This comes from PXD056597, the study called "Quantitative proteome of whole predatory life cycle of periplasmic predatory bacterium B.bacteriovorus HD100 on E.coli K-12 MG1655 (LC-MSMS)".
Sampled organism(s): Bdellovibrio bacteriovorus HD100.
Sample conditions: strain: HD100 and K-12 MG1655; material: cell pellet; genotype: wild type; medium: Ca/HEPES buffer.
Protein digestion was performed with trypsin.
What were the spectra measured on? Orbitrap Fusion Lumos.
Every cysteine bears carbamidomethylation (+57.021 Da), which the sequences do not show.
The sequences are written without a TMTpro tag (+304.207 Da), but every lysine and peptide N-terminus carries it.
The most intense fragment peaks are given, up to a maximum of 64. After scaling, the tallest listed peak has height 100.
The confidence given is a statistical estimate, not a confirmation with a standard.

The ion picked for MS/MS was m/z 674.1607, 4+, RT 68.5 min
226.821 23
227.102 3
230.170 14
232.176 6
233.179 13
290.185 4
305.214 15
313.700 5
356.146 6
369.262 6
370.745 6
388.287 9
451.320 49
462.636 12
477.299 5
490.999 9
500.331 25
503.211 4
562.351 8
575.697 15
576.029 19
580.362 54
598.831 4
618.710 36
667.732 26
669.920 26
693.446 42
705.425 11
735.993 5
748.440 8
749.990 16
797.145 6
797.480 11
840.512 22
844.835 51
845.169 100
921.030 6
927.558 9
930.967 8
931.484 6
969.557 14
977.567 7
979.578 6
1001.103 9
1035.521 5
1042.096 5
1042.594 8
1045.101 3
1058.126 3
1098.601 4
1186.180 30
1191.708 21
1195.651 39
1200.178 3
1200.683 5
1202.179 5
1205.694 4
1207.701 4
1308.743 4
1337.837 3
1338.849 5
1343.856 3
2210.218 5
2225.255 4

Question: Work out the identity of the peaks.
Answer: y1 +K = 451.320, y2 +E = 580.362, y3 +L = 693.446, y4 +F = 840.512, y5 +E = 969.557, y6 +E = 1098.601, y7 +P = 1195.651, y8 +L = 1308.743, b1(2+) +K = 369.262, b3(2+) +SE = 477.299, b4(3+) +K = 462.636, b5(2+) +L = 749.990, b5(3+) = 500.331, b7(3+) +PE = 575.697, b8(2+) +E = 927.558, b8(3+) = 618.710, b9(2+) +F = 1001.103, b9(3+) = 667.732, b10(3+) +L = 705.425, b11(3+) +E = 748.440, y2-H2O = 562.351, int(PE) = 227.102, int(PEE) = 356.146, int(PEEF) = 503.211, cleaved tag = 305.214, b7(3+) 13C = 576.029

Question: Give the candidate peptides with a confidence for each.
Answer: KSEKLPEEFLEK
P(correct): 99%
Alternatives: none

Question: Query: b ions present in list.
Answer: b1, b3, b4, b5, b7, b8, b9, b10 and b11.

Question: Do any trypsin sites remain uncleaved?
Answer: After K1 and K4; 2 in total.

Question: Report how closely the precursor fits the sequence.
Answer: Calc. m/z 674.1612, error -0.8 ppm.

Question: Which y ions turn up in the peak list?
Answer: y1, y2, y3, y4, y5, y6, y7 and y8.